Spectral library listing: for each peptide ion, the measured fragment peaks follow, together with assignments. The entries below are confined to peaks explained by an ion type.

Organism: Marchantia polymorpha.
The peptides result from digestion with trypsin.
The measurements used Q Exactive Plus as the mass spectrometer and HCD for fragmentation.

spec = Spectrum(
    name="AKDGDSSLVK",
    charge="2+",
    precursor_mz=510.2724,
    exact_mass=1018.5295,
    ions={129.102: (999, "y1-H2O+"), 130.086: (63, "y1-NH3+"), 147.113: (161, "y1+"), 183.112: (38, "b2-NH3+"), 200.139: (163, "b2+"), 246.181: (55, "y2+"), 297.156: (14, "b3-H2O+"), 315.165: (42, "b3+"), 359.266: (21, "y3+"), 446.299: (17, "y4+"), 466.239: (27, "y9-NH3++"), 474.753: (185, "y9++"), 487.215: (19, "b5+"), 501.267: (19, "precursor-H2O++"), 501.758: (10, "precursor-NH3++"), 533.329: (67, "y5+"), 557.219: (41, "b6-NH3+"), 648.356: (21, "y6+"), 705.375: (122, "y7+"), 774.362: (52, "b8+"), 802.390: (38, "y8-H2O+"), 820.403: (501, "y8+"), 873.429: (20, "b9+"), 948.506: (13, "y9+")}
)
Estimated confidence: 0.99